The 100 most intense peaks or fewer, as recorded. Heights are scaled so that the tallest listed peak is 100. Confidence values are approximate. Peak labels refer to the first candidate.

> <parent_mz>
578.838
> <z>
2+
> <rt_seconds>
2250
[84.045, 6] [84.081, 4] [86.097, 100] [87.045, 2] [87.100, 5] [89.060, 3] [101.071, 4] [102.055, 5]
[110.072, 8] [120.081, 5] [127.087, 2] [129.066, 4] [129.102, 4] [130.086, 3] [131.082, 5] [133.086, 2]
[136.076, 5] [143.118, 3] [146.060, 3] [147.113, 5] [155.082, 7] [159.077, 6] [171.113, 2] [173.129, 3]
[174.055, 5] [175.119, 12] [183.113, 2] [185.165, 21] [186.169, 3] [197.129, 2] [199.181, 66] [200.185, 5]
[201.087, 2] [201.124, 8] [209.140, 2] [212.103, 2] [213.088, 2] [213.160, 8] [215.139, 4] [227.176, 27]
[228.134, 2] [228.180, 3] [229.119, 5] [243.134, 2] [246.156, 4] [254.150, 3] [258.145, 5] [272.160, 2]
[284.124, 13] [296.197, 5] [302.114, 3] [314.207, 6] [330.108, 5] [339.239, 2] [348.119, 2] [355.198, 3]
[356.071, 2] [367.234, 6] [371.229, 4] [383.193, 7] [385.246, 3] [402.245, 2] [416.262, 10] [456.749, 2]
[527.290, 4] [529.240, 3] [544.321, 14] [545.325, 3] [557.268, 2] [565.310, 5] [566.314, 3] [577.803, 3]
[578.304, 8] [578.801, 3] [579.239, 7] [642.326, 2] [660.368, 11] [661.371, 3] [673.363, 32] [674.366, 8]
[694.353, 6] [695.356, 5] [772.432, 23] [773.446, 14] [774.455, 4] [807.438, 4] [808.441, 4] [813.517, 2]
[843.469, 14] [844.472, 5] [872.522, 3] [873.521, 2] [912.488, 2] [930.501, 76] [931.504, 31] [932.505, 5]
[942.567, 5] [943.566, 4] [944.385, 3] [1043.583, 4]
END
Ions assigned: 175.12 = y1 +R; 246.16 = y2 +A; 416.26 = y4 +GL; 544.32 = y5 +Q; 673.36 = y6 +E; 772.43 = y7 +V; 843.47 = y8 +A; 930.50 = y9 +S; 1043.58 = y10 +L; 227.18 = b2 +LL; 314.21 = b3 +S; 385.25 = b4 +A; 527.29 = y5-NH3; 912.49 = y9-H2O; 456.75 = y9-H2O++; 296.20 = b3-H2O; 367.23 = b4-H2O; 199.18 = a2; 131.08 = int. SA-CO; 143.12 = int. AV-CO; 159.08 = int. SA; 171.11 = int. AV; 173.13 = int. LS-CO; 183.11 = int. LS-H2O; 201.12 = int. LS; 229.12 = int. VE; 254.15 = int. LSA-H2O; 258.15 = int. SAV; 272.16 = int. LSA; 371.23 = int. LSAV; 84.05 = Imm-E-H2O; 86.10 = Imm-L/I; 101.07 = Imm-Q; 102.06 = Imm-E; 87.10 = Imm-L/I M+1; 200.19 = a2 M+1; 228.18 = b2 M+1; 545.33 = y5 M+1; 674.37 = y6 M+1; 844.47 = y8 M+1; 931.50 = y9 M+1; 932.51 = y9 M+2
Top candidate: LLSAVEQGLAR
Certainty: confident, 99%
Theoretical neutral mass: 1155.6612 Da
Explained intensity: 68%
Bond coverage: 9 of 10
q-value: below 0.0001
Source protein: Response regulator (ntrX, Q0K5H1)
Protein positions: 110-120
Protein's organism: Cupriavidus necator
Stretches of unproven order: G8-L9

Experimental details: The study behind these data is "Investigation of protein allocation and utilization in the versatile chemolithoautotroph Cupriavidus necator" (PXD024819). The specimen is from Cupriavidus necator H16. Sample conditions: strain: H16 (DSM 428); genome: GCA_000009285.2; material: whole cells; setting: chemostat steady state; medium: minimal medium, ammonium limitation (fructose carbon source); dilution rate: 0.25 per hour. The peptides result from digestion with trypsin. The instrument in this experiment was Q Exactive HF; ions were fragmented by HCD.